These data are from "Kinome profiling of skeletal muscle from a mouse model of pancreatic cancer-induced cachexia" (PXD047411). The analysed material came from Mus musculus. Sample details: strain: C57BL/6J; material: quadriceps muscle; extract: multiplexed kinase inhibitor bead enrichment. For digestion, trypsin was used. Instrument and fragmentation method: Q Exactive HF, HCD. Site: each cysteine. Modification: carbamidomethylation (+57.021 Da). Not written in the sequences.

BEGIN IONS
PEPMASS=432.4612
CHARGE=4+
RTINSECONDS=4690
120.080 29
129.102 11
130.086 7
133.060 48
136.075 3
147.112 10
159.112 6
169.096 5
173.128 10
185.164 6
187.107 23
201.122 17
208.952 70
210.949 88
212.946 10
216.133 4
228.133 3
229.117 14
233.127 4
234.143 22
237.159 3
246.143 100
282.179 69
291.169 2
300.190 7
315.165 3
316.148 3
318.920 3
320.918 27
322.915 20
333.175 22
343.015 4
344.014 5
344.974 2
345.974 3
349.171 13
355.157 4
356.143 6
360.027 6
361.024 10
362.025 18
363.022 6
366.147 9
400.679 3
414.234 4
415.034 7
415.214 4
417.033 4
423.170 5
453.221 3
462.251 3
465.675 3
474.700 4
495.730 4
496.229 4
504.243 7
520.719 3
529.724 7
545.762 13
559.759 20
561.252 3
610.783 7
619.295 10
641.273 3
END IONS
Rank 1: VLNASAIPEGQFIDSK with a calcium ion in place of two protons (+37.947 Da) (unlocalised)
Assignment confidence: 40%
Could also be: none in contention
Fragment assignments:
120.080: F immonium
129.102: y1-H2O
130.086: y1-NH3
147.112: y1
185.164: a2
216.133: y2-H2O
234.143: y2
349.171: y3
462.251: y4
520.719: y9-H2O^2+
529.724: y9^2+